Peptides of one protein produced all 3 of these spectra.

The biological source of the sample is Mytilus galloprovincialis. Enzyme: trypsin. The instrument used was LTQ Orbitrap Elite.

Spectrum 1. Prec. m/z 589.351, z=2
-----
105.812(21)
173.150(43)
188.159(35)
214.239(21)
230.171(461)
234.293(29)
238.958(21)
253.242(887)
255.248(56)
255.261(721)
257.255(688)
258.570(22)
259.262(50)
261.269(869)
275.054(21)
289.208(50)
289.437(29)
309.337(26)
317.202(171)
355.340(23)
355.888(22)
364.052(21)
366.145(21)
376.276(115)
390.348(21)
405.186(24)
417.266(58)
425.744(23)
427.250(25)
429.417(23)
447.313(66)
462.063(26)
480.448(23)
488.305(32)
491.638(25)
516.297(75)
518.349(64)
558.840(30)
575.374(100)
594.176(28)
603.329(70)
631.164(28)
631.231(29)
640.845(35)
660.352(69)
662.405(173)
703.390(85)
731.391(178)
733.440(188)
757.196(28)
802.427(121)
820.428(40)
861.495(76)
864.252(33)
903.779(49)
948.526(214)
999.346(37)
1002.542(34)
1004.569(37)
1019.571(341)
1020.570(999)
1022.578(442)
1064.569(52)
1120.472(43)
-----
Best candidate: [+229.1629]-SQASGAAK[+229.1629] 99%
Assignments: 376.276 y1 | 447.313 y2 | 518.349 y3 | 575.374 y4 | 662.405 y5 | 733.440 y6 | 861.495 y7 | 317.202 b1 | 516.297 b3 | 603.329 b4 | 660.352 b5 | 731.391 b6 | 802.427 b7 | 427.250 b2-H2O | 289.208 a1 | 417.266 a2 | 488.305 a3 | 703.390 a6 | 230.171 tag ion

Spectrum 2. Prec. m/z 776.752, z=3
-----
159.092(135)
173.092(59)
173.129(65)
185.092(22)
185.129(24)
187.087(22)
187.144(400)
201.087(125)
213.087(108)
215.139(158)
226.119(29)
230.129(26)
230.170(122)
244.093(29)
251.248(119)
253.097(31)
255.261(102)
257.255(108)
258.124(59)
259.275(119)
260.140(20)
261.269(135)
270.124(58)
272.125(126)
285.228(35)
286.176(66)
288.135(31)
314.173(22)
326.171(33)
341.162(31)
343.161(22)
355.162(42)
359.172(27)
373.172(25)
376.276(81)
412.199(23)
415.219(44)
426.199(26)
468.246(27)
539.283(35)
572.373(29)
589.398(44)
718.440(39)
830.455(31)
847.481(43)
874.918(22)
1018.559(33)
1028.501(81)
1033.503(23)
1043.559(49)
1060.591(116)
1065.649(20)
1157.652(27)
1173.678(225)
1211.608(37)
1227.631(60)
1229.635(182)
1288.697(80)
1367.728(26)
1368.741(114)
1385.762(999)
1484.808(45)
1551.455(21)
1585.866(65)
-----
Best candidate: TIAEAAWTVPDINVEEGRK[+229.1629] 99%
Assignments: 376.276 y1 | 589.398 y3 | 718.440 y4 | 847.481 y5 | 1060.591 y7 | 1173.678 y8 | 1288.697 y9 | 1385.762 y10 | 1484.808 y11 | 1585.866 y12 | 215.139 b2 | 286.176 b3 | 415.219 b4 | 572.373 y3-NH3 | 830.455 y5-NH3 | 1043.559 y7-NH3 | 1368.741 y10-NH3 | 468.246 b5-H2O | 539.283 b6-H2O | 187.144 a2 | 173.092 internal AE-CO | 185.092 internal PD-CO | 185.129 internal IA | 201.087 internal AE | 213.087 internal PD | 230.129 internal AW-CO | 258.124 internal AW | 260.140 internal WT-CO | 270.124 internal WT-H2O | 272.125 internal AEA | 288.135 internal WT | 314.173 internal IAE | 326.171 internal PDI | 341.162 internal AWT-H2O | 343.161 internal DIN | 359.172 internal AWT | 159.092 imm(W) | 230.170 tag ion

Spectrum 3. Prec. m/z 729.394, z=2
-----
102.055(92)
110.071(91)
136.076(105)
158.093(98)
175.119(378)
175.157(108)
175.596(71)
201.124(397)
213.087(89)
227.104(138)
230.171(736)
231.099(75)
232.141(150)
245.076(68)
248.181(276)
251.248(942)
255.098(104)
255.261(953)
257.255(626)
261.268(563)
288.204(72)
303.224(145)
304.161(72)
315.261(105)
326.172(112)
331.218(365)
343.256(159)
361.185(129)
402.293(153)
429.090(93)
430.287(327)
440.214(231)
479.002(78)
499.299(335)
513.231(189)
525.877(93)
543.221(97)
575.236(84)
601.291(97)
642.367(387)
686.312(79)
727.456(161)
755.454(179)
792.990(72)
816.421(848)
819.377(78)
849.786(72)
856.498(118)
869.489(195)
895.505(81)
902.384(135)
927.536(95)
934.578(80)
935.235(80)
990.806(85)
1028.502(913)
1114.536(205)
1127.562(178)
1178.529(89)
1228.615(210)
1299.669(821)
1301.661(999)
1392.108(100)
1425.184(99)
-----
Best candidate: [+229.1629]-TVPDINVEEGR 99%
Assignments: 175.119 y1 | 232.141 y2 | 361.185 y3 | 816.421 y7 | 1028.502 y9 | 1127.562 y10 | 331.218 b1 | 430.287 b2 | 642.367 b4 | 755.454 b5 | 869.489 b6 | 158.093 y1-NH3 | 686.312 y6-NH3 | 303.224 a1 | 402.293 a2 | 727.456 a5 | 326.172 internal PDI | 440.214 internal PDIN | 102.055 imm(E) | 230.171 tag ion

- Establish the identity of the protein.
  Uncharacterized protein (MGAL_10B086790, A0A8B6C5U0).

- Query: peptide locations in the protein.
  TIAEAAWTVPDINVEEGRK (153-171), TVPDINVEEGR (160-170), SQASGAAK (174-181).

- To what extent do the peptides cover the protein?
  They account for 27 of the protein's 209 residues (13%).